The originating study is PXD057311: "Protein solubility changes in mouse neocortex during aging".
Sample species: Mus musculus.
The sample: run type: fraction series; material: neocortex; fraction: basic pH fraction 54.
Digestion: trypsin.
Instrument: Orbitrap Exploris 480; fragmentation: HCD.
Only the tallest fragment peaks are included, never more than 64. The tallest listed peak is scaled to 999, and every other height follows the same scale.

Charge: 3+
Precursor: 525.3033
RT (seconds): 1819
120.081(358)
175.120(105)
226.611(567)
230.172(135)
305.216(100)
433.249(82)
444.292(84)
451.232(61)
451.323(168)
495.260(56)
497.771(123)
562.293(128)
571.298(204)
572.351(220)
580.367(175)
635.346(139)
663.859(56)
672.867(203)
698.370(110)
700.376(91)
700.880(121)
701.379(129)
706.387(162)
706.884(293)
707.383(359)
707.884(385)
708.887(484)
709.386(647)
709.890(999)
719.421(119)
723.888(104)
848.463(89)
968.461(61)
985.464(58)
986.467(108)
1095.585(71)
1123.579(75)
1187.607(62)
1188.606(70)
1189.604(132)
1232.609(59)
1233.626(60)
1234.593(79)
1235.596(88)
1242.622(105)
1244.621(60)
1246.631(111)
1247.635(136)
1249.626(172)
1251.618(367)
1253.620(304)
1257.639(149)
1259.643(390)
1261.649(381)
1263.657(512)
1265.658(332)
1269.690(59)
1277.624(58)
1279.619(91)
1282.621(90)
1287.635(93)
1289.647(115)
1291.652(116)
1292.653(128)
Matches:
- [TMTpro]-RQFEEEK[TMTpro] (highly likely, 90%)
PTMs: a TMTpro tag on the N-terminus and a TMTpro tag on K7 | Mass error: +7.8 ppm | Backbone bonds with an ion: 3 of 6 | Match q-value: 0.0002 | Protein's organism: Mus musculus | Neutral mass: 1572.888 Da
Marked peaks: y1+ 451.323, y2+ 580.367, b4++ 433.249, b5++ 497.771, b6+ 1123.579, b6++ 562.293, b2-NH3+ 572.351, b3-NH3+ 719.421, b4-NH3+ 848.463, a6+ 1095.585, imm F 120.081, whole tag 305.216